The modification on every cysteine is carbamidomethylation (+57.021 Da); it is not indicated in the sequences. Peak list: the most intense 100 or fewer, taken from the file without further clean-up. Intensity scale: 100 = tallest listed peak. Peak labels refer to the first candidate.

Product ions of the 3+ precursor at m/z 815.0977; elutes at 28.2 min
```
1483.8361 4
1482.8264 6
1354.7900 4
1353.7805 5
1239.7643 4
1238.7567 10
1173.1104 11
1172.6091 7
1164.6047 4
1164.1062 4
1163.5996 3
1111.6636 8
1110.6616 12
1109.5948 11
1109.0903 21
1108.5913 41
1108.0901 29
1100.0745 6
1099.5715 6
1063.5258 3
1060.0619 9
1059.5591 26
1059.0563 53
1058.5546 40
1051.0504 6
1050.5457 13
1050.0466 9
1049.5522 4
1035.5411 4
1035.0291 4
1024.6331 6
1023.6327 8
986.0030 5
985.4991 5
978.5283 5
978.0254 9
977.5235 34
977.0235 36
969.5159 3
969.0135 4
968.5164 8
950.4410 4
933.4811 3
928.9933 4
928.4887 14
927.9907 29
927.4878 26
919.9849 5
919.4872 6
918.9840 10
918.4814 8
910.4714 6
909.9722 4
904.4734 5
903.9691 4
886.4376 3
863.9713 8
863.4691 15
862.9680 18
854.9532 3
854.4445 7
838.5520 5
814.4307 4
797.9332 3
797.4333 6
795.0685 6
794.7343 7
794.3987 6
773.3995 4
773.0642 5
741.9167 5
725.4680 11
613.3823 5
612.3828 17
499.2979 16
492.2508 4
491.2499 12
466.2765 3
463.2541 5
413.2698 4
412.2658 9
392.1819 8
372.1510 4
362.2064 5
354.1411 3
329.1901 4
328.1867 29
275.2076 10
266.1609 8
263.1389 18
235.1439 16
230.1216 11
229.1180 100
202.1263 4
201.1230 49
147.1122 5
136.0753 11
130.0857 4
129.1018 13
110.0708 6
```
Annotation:
* 147.1122 = y1 +K
* 275.2076 = y2 +K
* 412.2658 = y3 +H
* 499.2979 = y4 +S
* 612.3828 = y5 +L
* 725.4680 = y6 +I
* 838.5520 = y7 +L
* 1023.6327 = y9 +GQ
* 1110.6616 = y10 +S
* 1238.7567 = y11 +K
* 1353.7805 = y12 +D
* 1482.8264 = y13 +E
* 741.9167 = y13 2+
* 862.9680 = y15 2+ +NQ
* 927.4878 = y16 2+ +E
* 977.0235 = y17 2+ +V
* 1058.5546 = y18 2+ +Y
* 1108.0901 = y19 2+ +V
* 1172.6091 = y20 2+ +E
* 229.1180 = b2 +VE
* 328.1867 = b3 +V
* 491.2499 = b4 +Y
* 129.1018 = y1-H2O
* 130.0857 = y1-NH3
* 797.4333 = y14-NH3 2+
* 918.4814 = y16-H2O 2+
* 918.9840 = y16-NH3 2+
* 968.5164 = y17-NH3 2+
* 1049.5522 = y18-H2O 2+
* 1050.0466 = y18-NH3 2+
* 1099.5715 = y19-NH3 2+
* 1163.5996 = y20-H2O 2+
* 201.1230 = a2
* 463.2541 = a4
* 235.1439 = int. VY-CO
* 263.1389 = int. VY
* 266.1609 = int. HK
* 354.1411 = int. ENQ-H2O
* 362.2064 = int. VYV
* 372.1510 = int. ENQ
* 392.1819 = int. EVY
* 466.2765 = int. LSHK
* 110.0708 = imm(H)
* 136.0753 = imm(Y)
* 202.1263 = a2 iso1
* 230.1216 = b2 iso1
* 329.1901 = b3 iso1
* 413.2698 = y3 iso1
* 492.2508 = b4 iso1
* 613.3823 = y5 iso1
* 797.9332 = y14-NH3 2+ iso1
* 863.4691 = y15 2+ iso1
* 863.9713 = y15 2+ iso2
* 919.4872 = y16-NH3 2+ iso1
* 919.9849 = y16-NH3 2+ iso2
* 927.9907 = y16 2+ iso1
* 928.4887 = y16 2+ iso2
* 928.9933 = y16 2+ iso3
* 969.0135 = y17-NH3 2+ iso1
* 969.5159 = y17-NH3 2+ iso2
* 977.5235 = y17 2+ iso1
* 978.0254 = y17 2+ iso2
* 978.5283 = y17 2+ iso3
* 1024.6331 = y9 iso1
* 1050.5457 = y18-NH3 2+ iso1
* 1051.0504 = y18-NH3 2+ iso2
* 1059.0563 = y18 2+ iso1
* 1059.5591 = y18 2+ iso2
* 1060.0619 = y18 2+ iso3
* 1100.0745 = y19-NH3 2+ iso1
* 1108.5913 = y19 2+ iso1
* 1109.0903 = y19 2+ iso2
* 1109.5948 = y19 2+ iso3
* 1111.6636 = y10 iso1
* 1164.1062 = y20-H2O 2+ iso1
* 1164.6047 = y20-H2O 2+ iso2
* 1173.1104 = y20 2+ iso1
* 1239.7643 = y11 iso1
* 1354.7900 = y12 iso1
* 1483.8361 = y13 iso1
Peptide: VEVYVENQEDKSGQLILSHKK 0.99
PTMs: none | Molecular formula: C107H175N29O36 | Calculated mass: 2442.2755 Da | Intensity explained: 92% | Cleavages seen: 18 of 20 | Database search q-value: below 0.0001 | Order not fixed by the main ion series: N7-Q8, G13-Q14

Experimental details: The sample originates from Prevotella intermedia ATCC 25611 = DSM 20706. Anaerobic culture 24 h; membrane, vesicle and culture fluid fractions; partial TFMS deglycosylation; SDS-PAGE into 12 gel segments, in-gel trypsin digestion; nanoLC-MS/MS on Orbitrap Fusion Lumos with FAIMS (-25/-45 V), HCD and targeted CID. Conditions of this sample: strain: ATCC 25611; medium: brain-heart infusion and tryptic soy broth with hemin, vitamin K and cysteine; time: 24 h growth. Enzyme: trypsin. The measurements were made on Orbitrap Fusion Lumos.